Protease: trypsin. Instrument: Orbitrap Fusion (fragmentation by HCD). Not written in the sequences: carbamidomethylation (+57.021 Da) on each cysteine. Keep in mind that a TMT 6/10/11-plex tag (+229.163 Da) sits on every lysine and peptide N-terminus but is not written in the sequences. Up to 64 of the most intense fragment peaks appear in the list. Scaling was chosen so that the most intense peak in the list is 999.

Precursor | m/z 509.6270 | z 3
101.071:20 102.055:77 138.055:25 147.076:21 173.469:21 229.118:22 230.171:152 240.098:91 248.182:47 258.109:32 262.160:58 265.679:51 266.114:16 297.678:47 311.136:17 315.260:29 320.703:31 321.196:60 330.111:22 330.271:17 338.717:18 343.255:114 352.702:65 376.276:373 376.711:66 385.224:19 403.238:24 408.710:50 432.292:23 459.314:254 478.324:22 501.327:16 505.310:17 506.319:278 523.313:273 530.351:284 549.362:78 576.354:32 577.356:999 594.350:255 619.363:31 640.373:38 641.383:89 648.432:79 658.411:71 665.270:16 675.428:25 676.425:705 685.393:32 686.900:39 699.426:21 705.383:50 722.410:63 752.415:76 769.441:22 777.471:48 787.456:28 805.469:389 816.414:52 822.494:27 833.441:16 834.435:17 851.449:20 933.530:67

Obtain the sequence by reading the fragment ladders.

The precursor has m/z 509.6270 and charge 3+, which gives a neutral mass of 1525.859 Da.

We read the y series from the C-terminus, starting from water plus a proton (19.018):
y1 376.276: +357.258 = K(+229.16)
y2 523.313: +147.037 = M(+15.99)
y3 594.350: +71.037 = A
y4 722.410: +128.060 = Q
y5 851.449: +129.039 = E
Step from the last y ion to MH+: 675.42 = unidentified residues

b-ion series, N-terminus onward, starting at 1.007 (a proton):
b1 343.255: +342.248 = L/I with the terminal +229.16
b2 506.319: +163.064 = Y
b3 577.356: +71.037 = A
b4 676.425: +99.069 = V
b5 805.469: +129.044 = E
b6 933.530: +128.061 = Q
Remaining mass between the last b ion and MH+ - H2O: 575.33 = unidentified residues

It matches LYAVEQAM[+15.9949]K, which is 1525.858 Da by calculation. The mass differences alone cannot distinguish L from I.

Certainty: 0.99
Assigned peaks:
577.36 → b3
676.43 → b4
805.47 → b5
376.28 → y1
530.35 → y3-CH4SO
506.32 → b2
523.31 → y2
594.35 → y3
459.31 → y2-CH4SO
230.17 → tag ion
343.26 → b1
240.10 → internal EQ-H2O
648.43 → a4
549.36 → a3
102.06 → imm E
658.41 → b4-H2O
933.53 → b6
722.41 → y4
262.16 → y2^2
265.68 → y3-CH4SO^2
705.38 → y4-NH3
777.47 → a5
297.68 → y3^2
258.11 → internal EQ
315.26 → a1
787.46 → b5-H2O
229.12 → internal VE
478.32 → a2
101.07 → imm Q
851.45 → y5
833.44 → y5-H2O